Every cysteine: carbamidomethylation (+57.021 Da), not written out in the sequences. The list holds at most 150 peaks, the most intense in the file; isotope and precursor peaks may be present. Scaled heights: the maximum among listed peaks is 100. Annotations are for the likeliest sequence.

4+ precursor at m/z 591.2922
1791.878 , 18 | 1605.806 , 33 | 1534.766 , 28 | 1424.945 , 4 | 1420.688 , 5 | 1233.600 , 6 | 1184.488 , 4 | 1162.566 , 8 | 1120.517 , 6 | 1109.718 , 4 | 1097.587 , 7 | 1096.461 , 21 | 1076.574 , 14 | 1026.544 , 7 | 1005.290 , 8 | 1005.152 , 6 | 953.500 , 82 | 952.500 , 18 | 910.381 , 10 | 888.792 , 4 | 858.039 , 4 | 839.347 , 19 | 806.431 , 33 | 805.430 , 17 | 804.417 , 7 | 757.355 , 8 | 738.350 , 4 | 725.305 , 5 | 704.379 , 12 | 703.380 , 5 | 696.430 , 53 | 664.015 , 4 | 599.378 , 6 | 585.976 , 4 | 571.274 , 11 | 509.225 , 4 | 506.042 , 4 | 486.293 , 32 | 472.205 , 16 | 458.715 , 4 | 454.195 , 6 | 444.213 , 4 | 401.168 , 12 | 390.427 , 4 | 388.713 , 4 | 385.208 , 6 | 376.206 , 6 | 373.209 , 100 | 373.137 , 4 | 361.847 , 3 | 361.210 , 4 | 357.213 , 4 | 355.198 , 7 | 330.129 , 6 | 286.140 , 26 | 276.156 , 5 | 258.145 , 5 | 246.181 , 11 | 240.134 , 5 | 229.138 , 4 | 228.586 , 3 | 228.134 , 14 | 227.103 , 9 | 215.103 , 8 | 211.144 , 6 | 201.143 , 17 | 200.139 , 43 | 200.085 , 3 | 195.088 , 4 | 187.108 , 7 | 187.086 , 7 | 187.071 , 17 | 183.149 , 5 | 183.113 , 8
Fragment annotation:
276.156 y2
373.209 y3
187.108 y3^2
486.293 y4
599.378 y5
696.430 y6
1026.544 y9
1097.587 y10
1534.766 y14
1605.806 y15
1791.878 y16
187.071 b2
286.140 b3
401.168 b4
472.205 b5
571.274 b6
757.355 b7
355.198 y3-H2O
454.195 b5-H2O
258.145 a3
183.149 int. PL-CO
195.088 int. GH
211.144 int. PL
215.103 int. DV
227.103 int. PE
330.129 int. DVD
385.208 int. VDAV
First choice: ADVDAVWAGWGHASENPLLPEK, probability 99%
Formula: C107H156N28O33 | Precursor error: +0.3 ppm | Backbone bonds with an ion: 14 of 21 | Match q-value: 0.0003 | Organism: Saccharomyces cerevisiae | Residues the ladder does not order: A1-D2, G9-H12, S14-N16, E21-K22

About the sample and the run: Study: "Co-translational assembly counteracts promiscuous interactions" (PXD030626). Source organism: Saccharomyces cerevisiae. Recorded for this sample: material: affinity pull-down eluate. Digestion protease: trypsin. The mass spectrometer was Orbitrap Fusion Lumos. The software merged each recognised isotope cluster into one peak at charge 1.